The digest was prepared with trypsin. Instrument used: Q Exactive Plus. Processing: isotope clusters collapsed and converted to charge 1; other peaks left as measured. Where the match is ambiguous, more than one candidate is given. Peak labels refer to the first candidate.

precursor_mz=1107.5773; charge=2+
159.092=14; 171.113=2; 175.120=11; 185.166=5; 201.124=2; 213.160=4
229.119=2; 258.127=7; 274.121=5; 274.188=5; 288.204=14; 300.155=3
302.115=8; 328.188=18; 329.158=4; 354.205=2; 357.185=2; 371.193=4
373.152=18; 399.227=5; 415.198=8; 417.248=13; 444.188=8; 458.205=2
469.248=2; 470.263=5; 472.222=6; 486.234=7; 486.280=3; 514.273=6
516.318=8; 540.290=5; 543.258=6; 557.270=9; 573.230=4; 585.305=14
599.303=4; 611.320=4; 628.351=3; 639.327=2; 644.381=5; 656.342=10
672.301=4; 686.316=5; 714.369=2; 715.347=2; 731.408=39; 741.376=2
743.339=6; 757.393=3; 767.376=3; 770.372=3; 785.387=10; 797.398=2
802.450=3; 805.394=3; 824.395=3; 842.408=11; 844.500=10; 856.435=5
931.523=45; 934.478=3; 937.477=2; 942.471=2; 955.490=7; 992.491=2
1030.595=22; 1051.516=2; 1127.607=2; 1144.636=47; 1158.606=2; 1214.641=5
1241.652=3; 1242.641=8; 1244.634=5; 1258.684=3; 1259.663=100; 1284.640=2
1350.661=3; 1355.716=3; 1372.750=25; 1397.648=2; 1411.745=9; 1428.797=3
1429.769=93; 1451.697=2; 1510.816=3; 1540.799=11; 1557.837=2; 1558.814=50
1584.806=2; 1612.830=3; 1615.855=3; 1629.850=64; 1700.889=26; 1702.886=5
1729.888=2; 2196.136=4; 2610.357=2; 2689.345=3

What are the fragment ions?
175.120  y1 +R
288.204  y2 +L
417.248  y3 +E
516.318  y4 +V
644.381  y5 +Q
731.408  y6 +S
844.500  y7 +I
931.523  y8 +S
1030.595  y9 +V
1144.636  y10 +N
1259.663  y11 +N[Deamidated]
1372.750  y12 +L
1429.769  y13 +G
1558.814  y14 +E
1629.850  y15 +A
1700.889  y16 +A
213.160  b2 +VL
328.188  b3 +D
514.273  b4 +W
585.305  b5 +A
656.342  b6 +A
785.387  b7 +E
842.408  b8 +G
955.490  b9 +L
1127.607  y10-NH3
1241.652  y11-H2O
1242.641  y11-NH3
1355.716  y12-NH3
1540.799  y14-H2O
1612.830  y15-NH3
992.491  y18-H2O++
767.376  b7-H2O
824.395  b8-H2O
937.477  b9-H2O
185.166  a2
628.351  a6
757.393  a7
171.113  internal GL
201.124  internal SI
229.119  internal LD
258.127  internal WA
274.121  internal DW-CO
300.155  internal EGL
302.115  internal DW
371.193  internal AEGL
373.152  internal DWA
415.198  internal LDW
444.188  internal DWAA
458.205  internal WAAE
470.263  internal QVEL
486.234  internal LDWA
159.092  immonium W

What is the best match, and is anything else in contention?
VLDWAAEGLN[Deamidated]NVSISQVELR
P(correct): 98%

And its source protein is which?
Ribonucleoside-diphosphate reductase (DN595_02570, A0AB37VNB7), residues 25 to 44 (other genes whose proteins hold it: 6).

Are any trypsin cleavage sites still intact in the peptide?
Missed cleavages: none.

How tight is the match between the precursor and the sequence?
Calculated m/z: 1107.5737; error: +3.3 ppm.

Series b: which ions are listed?
b2, b3, b4, b5, b6, b7, b8 and b9.